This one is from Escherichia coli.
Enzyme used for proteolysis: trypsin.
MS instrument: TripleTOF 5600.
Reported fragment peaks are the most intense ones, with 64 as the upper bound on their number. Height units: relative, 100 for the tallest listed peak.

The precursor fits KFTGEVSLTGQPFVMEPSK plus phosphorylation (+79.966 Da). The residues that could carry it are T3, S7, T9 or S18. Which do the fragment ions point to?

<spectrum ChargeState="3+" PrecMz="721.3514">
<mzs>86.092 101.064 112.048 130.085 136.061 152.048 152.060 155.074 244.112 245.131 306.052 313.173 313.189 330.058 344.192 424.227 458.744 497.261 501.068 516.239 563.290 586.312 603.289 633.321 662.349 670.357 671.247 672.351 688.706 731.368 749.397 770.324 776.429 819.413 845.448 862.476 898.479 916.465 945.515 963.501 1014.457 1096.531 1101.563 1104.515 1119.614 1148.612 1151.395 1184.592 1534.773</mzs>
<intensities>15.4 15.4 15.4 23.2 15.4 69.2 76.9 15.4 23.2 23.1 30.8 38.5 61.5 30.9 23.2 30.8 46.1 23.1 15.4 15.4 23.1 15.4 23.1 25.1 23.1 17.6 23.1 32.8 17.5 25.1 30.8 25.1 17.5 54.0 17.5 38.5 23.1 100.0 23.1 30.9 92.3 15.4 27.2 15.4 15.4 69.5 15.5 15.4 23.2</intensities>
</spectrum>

With the modification at S18, the peptide reads KFTGEVSLTGQPFVMEPS[+79.9663]K. There is a fit between b9+ at 963.501, y8+ at 1014.457 and b11+ at 1148.612 and S18, and none between b9+ at 963.501, y8+ at 1014.457 and b11+ at 1148.612 and T9. Placement on S18 fits b8+ at 862.476, y8+ at 1014.457 and b11+ at 1148.612; placement on S7 does not. Judged by b8+ at 862.476, y8+ at 1014.457 and b11+ at 1148.612, the fit is to S18 and not to T3.

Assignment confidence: 99%
Labelled peaks: y1-NH3+ (130.085) | internal PF (245.131) | y3-H3PO4+ (313.189) | y8-H3PO4++ (458.744) | b5+ (563.290) | b6+ (662.349) | y5+ (671.247) | y6-H3PO4+ (672.351) | parent-H3PO4+++ (688.706) | b7-H2O+ (731.368) | b7+ (749.397) | y6+ (770.324) | y7-H3PO4+ (819.413) | b8-NH3+ (845.448) | b8+ (862.476) | y8-H3PO4+ (916.465) | b9-H2O+ (945.515) | b9+ (963.501) | y8+ (1014.457) | y10-H3PO4+ (1101.563) | b11+ (1148.612)